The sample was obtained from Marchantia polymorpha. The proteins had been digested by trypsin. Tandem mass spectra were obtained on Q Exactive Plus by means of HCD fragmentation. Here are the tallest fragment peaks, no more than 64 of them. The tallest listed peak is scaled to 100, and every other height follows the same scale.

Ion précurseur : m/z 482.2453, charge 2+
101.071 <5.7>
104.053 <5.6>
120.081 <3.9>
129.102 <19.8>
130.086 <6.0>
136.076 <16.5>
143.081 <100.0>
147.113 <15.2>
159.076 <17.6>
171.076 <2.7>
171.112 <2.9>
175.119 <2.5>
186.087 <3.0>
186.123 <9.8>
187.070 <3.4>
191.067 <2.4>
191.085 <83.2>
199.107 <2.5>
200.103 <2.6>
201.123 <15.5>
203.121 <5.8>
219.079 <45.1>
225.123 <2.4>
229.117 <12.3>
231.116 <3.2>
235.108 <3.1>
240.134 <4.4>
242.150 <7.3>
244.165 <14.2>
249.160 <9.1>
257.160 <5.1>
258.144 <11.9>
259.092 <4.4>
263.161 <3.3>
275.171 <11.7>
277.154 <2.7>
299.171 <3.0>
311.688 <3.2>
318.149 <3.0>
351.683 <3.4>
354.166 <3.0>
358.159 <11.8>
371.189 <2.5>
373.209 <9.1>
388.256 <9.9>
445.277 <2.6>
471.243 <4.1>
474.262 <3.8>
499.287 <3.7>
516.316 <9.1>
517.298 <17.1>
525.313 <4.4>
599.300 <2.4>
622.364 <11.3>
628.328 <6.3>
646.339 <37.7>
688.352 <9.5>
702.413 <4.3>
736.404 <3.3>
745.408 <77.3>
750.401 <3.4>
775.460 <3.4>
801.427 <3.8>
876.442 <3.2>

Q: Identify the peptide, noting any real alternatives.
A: SMVEELQK - firm

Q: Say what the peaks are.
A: 191.085 a2, 745.408 y6, 219.079 b2, 646.339 y5, 129.102 y1-H2O, 517.298 y4, 201.123 int. VE-CO, 147.113 y1, 229.117 int. VE, 258.144 y2-NH3, 358.159 int. VEE, 275.171 y2, 388.256 y3, 373.209 y6 2+, 242.150 int. LQ, 628.328 y5-H2O, 130.086 y1-NH3, 203.121 int. MV-CO, 101.071 Q immonium, 104.053 M immonium, 257.160 y2-H2O, 259.092 int. EE, 471.243 int. VEEL, 499.287 y4-H2O, 876.442 y7, 231.116 int. MV, 318.149 b3, 371.189 int. ELQ